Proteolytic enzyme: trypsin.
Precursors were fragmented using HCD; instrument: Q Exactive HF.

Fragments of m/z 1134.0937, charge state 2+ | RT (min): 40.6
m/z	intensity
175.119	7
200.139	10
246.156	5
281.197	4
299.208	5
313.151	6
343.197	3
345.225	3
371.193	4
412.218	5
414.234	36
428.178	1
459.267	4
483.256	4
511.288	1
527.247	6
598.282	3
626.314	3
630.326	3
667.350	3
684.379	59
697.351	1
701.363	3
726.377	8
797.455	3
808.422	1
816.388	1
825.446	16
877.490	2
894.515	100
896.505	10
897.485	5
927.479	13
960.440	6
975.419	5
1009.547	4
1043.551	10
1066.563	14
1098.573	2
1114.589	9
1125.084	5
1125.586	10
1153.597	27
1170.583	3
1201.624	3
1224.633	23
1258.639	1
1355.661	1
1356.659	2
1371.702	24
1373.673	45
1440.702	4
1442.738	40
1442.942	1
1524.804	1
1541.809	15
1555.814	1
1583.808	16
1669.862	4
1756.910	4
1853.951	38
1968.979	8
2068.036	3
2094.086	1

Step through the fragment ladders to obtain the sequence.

Neutral precursor mass: 2266.173 Da, from m/z 1134.0937 at charge 2+.

y ladder (C-terminus first), start = water + proton (19.018):
y1 175.119: +156.101 = R
y2 246.156: +71.037 = A
y3 345.225: +99.069 = V
y4 459.267: +114.042 = N
y6 684.379: +225.112 = a gap that could be P + Q
y8 894.515: +210.136 = a gap that could be L/I + P
y9 1009.547: +115.032 = D
y10 1066.563: +57.016 = G
y11 1153.597: +87.034 = S
y12 1224.633: +71.036 = A
y13 1371.702: +147.069 = F
y14 1442.738: +71.036 = A
y15 1541.809: +99.071 = V
y16 1669.862: +128.053 = Q
y17 1756.910: +87.048 = S
y18 1853.951: +97.041 = P
y19 1968.979: +115.028 = D
y20 2068.036: +99.057 = V
Difference between MH+ and the last y ion: 199.14 = a gap that could be A + K

From a start of one proton (1.007), the b ions read from the N-terminal end:
b2 200.139: +199.132 = a gap that could be A + K
b3 299.208: +99.069 = V
b4 414.234: +115.026 = D
b5 511.288: +97.054 = P
b7 726.377: +215.089 = a gap that could be N + T, or Q + S
b8 825.446: +99.069 = V
b10 1043.551: +218.105 = a gap that could be A + F
b11 1114.589: +71.038 = A
b12 1201.624: +87.035 = S
b13 1258.639: +57.015 = G
b14 1373.673: +115.034 = D
b16 1583.808: +210.135 = a gap that could be L/I + P

That gives <gap 199.132>VDPSQVAFASGD<gap 210.135><gap 225.112>NVAR; these steps do not settle the rest.

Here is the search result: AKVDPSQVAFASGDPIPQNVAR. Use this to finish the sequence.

AK weighs 199.132, for the gap of 199.132.
PI weighs 210.137, for the gap of 210.135.
PQ weighs 225.111, for the gap of 225.112.
Its calculated mass is 2266.171 Da, and the precursor gives 2266.173.

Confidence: very high
Annotation: 894.515 y8, 684.379 y6, 1373.673 b14, 1442.738 y14, 1853.951 y18, 414.234 b4, 1153.597 y11, 1371.702 y13, 1224.633 y12, 1583.808 b16, 825.446 b8, 1541.809 y15, 1066.563 y10, 927.479 y18++, 1043.551 b10, 1125.586 parent-NH3++, 200.139 b2, 1114.589 b11, 1968.979 y19, 726.377 b7, 175.119 y1, 313.151 int(PSQ), 246.156 y2, 412.218 int(PSQV), 299.208 b3, 1125.084 parent-H2O++, 1009.547 y9, 1669.862 y16, 483.256 int(PSQVA), 459.267 y4, 1756.910 y17, 281.197 b3-H2O, 1201.624 b12, 630.326 int(PSQVAF), 797.455 a8, 667.350 y6-NH3, 345.225 y3, 343.197 int(KVD), 2068.036 y20, 1098.573 y21++, 877.490 y8-NH3, 808.422 b8-NH3, 1355.661 b14-H2O, 511.288 b5, 1258.639 b13, 1555.814 a16, 428.178 int(DPSQ)